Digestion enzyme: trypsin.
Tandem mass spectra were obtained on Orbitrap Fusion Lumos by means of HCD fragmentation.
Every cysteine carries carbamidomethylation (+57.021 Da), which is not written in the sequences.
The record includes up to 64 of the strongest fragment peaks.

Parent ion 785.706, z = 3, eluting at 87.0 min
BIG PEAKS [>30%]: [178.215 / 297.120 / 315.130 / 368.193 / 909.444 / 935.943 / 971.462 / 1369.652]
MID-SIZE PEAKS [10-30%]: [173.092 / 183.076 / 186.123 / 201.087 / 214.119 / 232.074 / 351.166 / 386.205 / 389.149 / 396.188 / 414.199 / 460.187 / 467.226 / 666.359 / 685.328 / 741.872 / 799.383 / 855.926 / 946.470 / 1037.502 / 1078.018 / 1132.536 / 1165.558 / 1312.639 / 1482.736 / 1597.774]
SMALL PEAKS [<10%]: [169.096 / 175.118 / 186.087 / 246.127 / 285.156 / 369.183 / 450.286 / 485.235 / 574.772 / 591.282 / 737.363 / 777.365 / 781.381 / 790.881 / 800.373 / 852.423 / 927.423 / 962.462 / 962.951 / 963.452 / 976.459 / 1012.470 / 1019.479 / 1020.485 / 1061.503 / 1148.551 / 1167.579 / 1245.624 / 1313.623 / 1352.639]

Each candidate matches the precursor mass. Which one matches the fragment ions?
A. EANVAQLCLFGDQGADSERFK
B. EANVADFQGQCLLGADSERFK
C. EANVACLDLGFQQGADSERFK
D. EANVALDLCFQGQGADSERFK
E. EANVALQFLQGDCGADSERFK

C, that is, EANVACLDLGFQQGADSERFK. Ion matches (b and y): 13 for A, 12 for B, 22 for C, 15 for D and 12 for E.

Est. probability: 0.99
Explained peaks:
173.092 → a2
183.076 → b2-H2O
186.087 → int. AN
186.123 → int. NV-CO
201.087 → b2
214.119 → int. NV
232.074 → int. AC
285.156 → int. ANV
297.120 → b3-H2O
315.130 → b3
386.205 → a4
389.149 → int. CLD
396.188 → b4-H2O
414.199 → b4
450.286 → y3
460.187 → int. ACLD
467.226 → b5-H2O
485.235 → b5
574.772 → y10-NH3++
666.359 → y5
685.328 → y12++
741.872 → y13++
781.381 → y6
799.383 → y14++
852.423 → y7
855.926 → y15++
909.444 → y8
927.423 → y16-NH3++
935.943 → y16++
962.462 → y17-H2O++
962.951 → y17-NH3++
963.452 → y17-NH3++ 13C
971.462 → y17++
1020.485 → y9-NH3
1037.502 → y9
1078.018 → y19++
1165.558 → y10
1312.639 → y11
1369.652 → y12
1482.736 → y13
1597.774 → y14